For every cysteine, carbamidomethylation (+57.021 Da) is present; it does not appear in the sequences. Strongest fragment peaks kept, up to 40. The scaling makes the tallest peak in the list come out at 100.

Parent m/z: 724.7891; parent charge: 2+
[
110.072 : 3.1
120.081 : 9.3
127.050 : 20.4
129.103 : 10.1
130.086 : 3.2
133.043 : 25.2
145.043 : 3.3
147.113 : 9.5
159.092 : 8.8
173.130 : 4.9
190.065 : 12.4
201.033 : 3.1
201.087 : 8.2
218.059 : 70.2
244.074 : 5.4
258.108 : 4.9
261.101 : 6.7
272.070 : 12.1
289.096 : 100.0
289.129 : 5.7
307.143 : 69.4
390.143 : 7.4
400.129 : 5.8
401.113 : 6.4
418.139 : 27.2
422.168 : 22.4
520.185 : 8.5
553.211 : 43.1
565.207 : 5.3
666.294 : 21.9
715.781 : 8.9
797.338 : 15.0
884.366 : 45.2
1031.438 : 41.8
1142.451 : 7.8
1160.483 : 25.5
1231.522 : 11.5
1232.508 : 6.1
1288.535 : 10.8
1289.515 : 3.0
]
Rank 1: CGAEFSMIMDCK (0.99)
Error: +2.2 ppm
Explained intensity: 86%
Bond coverage: 11 of 11
Organism: Homo sapiens
Precursor neutral mass: 1447.564 Da
Order not shown by the fragments: none
Fragment ions: 120.08 = immonium F; 129.10 = y1-H2O; 130.09 = y1-NH3; 133.04 = a1; 147.11 = y1; 190.07 = a2; 201.09 = internal AE; 218.06 = b2; 258.11 = internal GAE; 261.10 = a3; 289.10 = b3; 307.14 = y2; 390.14 = a4; 400.13 = b4-H2O; 418.14 = b4; 422.17 = y3; 553.21 = y4; 565.21 = b5; 666.29 = y5; 715.78 = precursor-H2O++; 797.34 = y6; 884.37 = y7; 1031.44 = y8; 1160.48 = y9; 1231.52 = y10; 1288.54 = y11

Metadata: Biological source: Homo sapiens. Sample conditions: material: peripheral blood mononuclear cell nuclear extract; treatment: none (nuclear proteome); extract: nuclear extract, FASP digest; method: label-free, SAX fractionation; fraction: SAX pH 5. For these spectra the fragmentation method was HCD.